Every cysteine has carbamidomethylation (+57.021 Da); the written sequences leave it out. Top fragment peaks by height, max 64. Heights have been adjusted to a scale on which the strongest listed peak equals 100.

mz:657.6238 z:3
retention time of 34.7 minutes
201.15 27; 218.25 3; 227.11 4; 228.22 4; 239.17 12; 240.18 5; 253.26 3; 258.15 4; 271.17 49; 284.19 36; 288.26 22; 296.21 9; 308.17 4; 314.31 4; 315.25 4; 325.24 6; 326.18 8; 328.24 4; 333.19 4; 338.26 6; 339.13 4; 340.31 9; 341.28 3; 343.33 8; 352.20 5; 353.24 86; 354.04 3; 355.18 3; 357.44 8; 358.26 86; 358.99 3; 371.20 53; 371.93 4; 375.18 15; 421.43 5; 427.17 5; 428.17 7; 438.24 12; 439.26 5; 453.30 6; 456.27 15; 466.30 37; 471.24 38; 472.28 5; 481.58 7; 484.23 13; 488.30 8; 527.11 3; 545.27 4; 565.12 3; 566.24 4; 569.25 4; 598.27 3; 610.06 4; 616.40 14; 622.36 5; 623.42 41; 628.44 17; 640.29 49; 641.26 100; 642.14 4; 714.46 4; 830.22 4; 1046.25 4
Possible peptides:
- KNDIDQWQLDM[Oxidation]DDYR (98%)
Chemical formula: C83H123N23O31S
Precursor mass error: +1.0 ppm
Matched intensity: 7%
Bond coverage: 4 of 14
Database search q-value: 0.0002
Source protein: Uncharacterized lipoprotein YcdA (ycdA, O34538)
Protein positions: 329-343
Precursor neutral mass: 1969.850 Da
Annotated peaks: 338.26 -> y2, 340.31 -> b3-H2O, 471.24 -> b4, 569.25 -> b5-NH3, 714.46 -> b6, 830.22 -> y6

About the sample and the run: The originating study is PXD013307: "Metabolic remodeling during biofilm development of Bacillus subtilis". The sample comes from Bacillus subtilis subsp. subtilis NCIB 3610 = ATCC 6051 = DSM 10. Sample conditions: strain: NCIB 3610; material: pellicle biofilm cells; time: 28 h. For digestion, trypsin was used. Fragmentation was done with HCD. The fragment scans are low resolution (about ±0.5 m/z).